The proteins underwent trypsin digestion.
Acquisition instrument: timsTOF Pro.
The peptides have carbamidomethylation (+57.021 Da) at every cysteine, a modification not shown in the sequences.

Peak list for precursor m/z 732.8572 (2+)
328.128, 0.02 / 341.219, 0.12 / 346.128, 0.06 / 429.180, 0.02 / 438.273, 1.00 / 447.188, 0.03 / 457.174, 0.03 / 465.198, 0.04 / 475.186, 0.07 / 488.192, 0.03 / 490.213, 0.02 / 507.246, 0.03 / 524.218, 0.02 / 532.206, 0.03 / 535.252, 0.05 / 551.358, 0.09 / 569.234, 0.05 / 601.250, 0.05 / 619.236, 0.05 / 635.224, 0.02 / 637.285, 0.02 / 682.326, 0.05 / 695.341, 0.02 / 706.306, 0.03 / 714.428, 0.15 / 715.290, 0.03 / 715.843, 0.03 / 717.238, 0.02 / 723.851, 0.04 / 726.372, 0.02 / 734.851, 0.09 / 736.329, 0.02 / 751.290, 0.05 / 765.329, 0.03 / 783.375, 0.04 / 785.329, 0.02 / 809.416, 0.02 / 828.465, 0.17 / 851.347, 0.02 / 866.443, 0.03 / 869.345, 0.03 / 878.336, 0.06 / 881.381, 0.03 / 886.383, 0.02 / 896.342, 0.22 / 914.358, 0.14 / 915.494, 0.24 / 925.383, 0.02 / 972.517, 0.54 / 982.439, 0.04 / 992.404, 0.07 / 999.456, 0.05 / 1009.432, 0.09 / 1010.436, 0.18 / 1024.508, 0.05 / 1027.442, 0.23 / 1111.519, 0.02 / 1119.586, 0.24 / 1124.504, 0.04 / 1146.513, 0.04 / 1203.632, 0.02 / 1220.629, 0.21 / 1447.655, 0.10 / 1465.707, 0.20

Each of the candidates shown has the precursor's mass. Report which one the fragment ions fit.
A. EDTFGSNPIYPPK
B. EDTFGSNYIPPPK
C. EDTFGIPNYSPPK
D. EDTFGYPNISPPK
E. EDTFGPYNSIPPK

Choice B (EDTFGSNYIPPPK). The counts of b and y ions that match are 10 for A, 14 for B, 7 for C, 7 for D and 7 for E.

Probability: 0.99
Assigned peaks:
y3: 341.219
b3: 346.128
y4: 438.273
b4-H2O: 475.186
b5-H2O: 532.206
y5: 551.358
b6-H2O: 619.236
y6: 714.428
p-H2O++: 723.851
b7: 751.290
y7: 828.465
b8-H2O: 896.342
b8: 914.358
y8: 915.494
y9: 972.517
b9-H2O: 1009.432
b9: 1027.442
y10: 1119.586
b10: 1124.504
y11: 1220.629